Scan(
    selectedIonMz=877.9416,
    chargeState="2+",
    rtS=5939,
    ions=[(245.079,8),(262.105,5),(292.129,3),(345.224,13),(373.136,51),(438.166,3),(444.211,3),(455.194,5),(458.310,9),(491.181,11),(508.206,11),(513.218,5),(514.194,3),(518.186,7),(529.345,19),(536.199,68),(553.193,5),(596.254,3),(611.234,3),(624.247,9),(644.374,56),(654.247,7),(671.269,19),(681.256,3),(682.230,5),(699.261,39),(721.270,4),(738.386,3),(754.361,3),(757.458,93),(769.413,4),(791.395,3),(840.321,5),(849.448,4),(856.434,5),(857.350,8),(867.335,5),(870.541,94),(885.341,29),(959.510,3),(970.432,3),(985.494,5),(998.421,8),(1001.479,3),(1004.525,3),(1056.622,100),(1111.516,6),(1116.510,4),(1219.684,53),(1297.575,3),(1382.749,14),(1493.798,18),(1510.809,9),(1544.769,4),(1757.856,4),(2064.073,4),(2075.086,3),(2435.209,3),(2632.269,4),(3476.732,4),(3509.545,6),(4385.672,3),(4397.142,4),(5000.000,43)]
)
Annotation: 245.079 is b2; 292.129 is int(QY); 345.224 is y3; 373.136 is b3; 455.194 is int(QYY); 458.310 is y4; 508.206 is a4; 513.218 is int(YYW); 518.186 is b4-H2O; 529.345 is y5; 536.199 is b4; 644.374 is y6; 671.269 is a5; 681.256 is b5-H2O; 682.230 is b5-NH3; 699.261 is b5; 757.458 is y7; 857.350 is a6; 867.335 is b6-H2O; 870.541 is y8; 885.341 is b6; 970.432 is a7; 998.421 is b7; 1056.622 is y9; 1111.516 is b8; 1219.684 is y10; 1297.575 is b10; 1382.749 is y11; 1510.809 is y12
Peptide call: DEQYYWILDALGLR
ID confidence: almost certain, 99%
PTMs: none; Mass error: +0.6 ppm; Matched intensity: 79%; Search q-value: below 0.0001; Precursor neutral mass: 1753.869 Da

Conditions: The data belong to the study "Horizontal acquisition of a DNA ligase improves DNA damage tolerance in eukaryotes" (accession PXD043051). The sample was taken from Adineta vaga. The sample: material: whole animal soluble protein extract. Digestion enzyme: trypsin. Run on timsTOF Pro.